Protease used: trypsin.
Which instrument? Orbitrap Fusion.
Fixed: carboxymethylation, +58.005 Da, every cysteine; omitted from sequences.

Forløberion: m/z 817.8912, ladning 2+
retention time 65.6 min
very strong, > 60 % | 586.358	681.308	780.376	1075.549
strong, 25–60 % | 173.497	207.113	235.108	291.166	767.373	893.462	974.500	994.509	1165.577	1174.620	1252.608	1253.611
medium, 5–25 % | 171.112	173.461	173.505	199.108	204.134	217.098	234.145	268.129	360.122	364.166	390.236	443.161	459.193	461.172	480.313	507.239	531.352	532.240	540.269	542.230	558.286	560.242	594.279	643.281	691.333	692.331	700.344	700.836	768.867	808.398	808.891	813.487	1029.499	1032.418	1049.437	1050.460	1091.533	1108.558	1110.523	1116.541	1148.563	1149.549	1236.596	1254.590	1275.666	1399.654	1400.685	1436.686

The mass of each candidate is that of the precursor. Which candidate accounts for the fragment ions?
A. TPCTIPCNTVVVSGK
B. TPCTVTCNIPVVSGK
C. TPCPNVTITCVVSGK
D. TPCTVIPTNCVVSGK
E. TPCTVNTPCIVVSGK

Answer: B
Number of matched b and y ions: 10 for A, 16 for B, 8 for C, 12 for D and 12 for E.

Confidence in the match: confident, 99%
Assignments: 171.112 a2, 199.108 b2, 204.134 y2, 291.166 y3, 360.122 b3, 390.236 y4, 443.161 b4-H2O, 459.193 internal-PCTV, 461.172 b4, 542.230 b5-H2O, 560.242 b5, 586.358 y6, 643.281 b6-H2O, 767.373 y14^2, 808.891 parent-H2O^2, 813.487 y8, 974.500 y9, 1032.418 b9-NH3, 1049.437 b9, 1075.549 y10, 1174.620 y11, 1275.666 y12, 1436.686 y13
Apparently also in the isolation window: FSFSGNTLVSSSADSK, charge 2, m/z 817.39; its peaks: 234.145 y2, 235.108 b2, 594.279 y6, 681.308 y7, 780.376 y8, 893.462 y9, 994.509 y10, 1108.558 y11, 1165.577 y12, 1252.608 y13